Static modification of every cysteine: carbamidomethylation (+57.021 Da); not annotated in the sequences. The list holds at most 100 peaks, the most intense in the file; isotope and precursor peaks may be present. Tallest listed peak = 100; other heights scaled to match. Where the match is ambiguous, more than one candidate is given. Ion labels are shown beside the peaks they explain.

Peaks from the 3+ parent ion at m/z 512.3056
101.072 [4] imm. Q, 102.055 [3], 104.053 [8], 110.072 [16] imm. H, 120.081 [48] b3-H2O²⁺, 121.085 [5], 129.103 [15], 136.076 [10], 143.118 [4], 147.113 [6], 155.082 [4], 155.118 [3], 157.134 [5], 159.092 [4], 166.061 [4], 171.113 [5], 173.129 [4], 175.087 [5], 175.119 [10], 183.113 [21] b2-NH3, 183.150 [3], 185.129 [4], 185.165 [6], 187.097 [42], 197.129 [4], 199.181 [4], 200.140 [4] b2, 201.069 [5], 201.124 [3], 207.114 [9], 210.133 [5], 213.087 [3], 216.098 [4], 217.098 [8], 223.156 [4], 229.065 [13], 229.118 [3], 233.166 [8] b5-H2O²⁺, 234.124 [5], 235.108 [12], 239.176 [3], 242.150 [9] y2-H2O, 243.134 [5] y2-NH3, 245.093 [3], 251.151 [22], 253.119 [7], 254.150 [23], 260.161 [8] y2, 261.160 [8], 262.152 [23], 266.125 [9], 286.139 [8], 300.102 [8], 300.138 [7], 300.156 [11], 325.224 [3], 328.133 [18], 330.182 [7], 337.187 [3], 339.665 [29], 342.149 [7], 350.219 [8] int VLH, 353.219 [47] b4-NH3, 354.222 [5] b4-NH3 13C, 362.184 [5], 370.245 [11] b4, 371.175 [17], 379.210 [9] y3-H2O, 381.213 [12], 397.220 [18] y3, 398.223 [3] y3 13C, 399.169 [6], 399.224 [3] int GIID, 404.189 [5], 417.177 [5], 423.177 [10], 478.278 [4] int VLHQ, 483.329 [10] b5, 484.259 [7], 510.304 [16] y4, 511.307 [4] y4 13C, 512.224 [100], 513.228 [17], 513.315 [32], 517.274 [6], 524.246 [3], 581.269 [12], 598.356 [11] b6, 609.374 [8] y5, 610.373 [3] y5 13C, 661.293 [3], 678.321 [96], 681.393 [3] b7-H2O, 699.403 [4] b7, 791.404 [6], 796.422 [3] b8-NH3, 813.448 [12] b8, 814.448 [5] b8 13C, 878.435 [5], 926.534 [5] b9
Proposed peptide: KAGIIDTNLVLHQL (confident)
Modified residues: none
Formula: C69H119N19O20
Calculated monoisotopic mass: 1533.8879 Da
Share of listed intensity explained: 29%
Cleavages seen: 10 of 13
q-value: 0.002
Cleavage: one end was not made by the enzyme

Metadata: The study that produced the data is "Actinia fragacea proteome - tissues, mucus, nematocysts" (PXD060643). Sample origin: Actinia fragacea. Digested with trypsin. The peptide ions were fragmented by HCD; the mass spectrometer was Q Exactive HF.